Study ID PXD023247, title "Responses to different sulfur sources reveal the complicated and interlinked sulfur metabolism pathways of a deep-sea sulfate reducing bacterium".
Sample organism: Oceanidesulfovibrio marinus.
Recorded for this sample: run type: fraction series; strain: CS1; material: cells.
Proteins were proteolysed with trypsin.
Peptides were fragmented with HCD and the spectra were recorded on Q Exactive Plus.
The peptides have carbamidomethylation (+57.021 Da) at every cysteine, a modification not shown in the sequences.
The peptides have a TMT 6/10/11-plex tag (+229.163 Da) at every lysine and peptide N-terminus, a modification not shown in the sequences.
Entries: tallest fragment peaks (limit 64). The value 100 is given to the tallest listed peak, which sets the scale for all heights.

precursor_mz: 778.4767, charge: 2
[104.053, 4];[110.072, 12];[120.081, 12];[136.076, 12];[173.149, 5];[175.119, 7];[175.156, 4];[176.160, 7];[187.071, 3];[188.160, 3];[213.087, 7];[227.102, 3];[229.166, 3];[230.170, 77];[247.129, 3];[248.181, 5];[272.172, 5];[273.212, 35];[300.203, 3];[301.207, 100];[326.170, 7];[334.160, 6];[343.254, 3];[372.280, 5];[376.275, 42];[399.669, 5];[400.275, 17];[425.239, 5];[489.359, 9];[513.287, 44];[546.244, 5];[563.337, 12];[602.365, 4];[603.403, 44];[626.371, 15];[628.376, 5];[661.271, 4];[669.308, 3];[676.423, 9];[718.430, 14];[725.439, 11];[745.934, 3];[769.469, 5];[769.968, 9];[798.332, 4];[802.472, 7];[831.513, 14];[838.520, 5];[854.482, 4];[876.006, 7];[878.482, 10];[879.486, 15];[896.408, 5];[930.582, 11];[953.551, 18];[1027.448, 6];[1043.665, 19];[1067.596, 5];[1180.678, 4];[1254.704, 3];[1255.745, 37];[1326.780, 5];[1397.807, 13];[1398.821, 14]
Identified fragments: 376.275 -> y1 | 489.359 -> y2 | 603.403 -> y3 | 718.430 -> y4 | 831.513 -> y5 | 930.582 -> y6 | 1043.665 -> y7 | 1255.745 -> y9 | 628.376 -> y9²⁺ | 301.207 -> b1 | 513.287 -> b3 | 626.371 -> b4 | 725.439 -> b5 | 838.520 -> b6 | 953.551 -> b7 | 1067.596 -> b8 | 1180.678 -> b9 | 273.212 -> a1 | 769.469 -> precursor-H2O²⁺ | 769.968 -> precursor-NH3²⁺ | 213.087 -> internal PD | 326.170 -> internal PDI | 425.239 -> internal PDIV | 230.170 -> cleaved tag
Proposed peptides:
1. APDIVLDNLK (99%)
Mods: only the fixed ones
Theoretical neutral mass: 1554.9387 Da
Mass error: +0.1 ppm
Measured neutral mass: 1554.939 Da
Order not shown by the fragments: P2-D3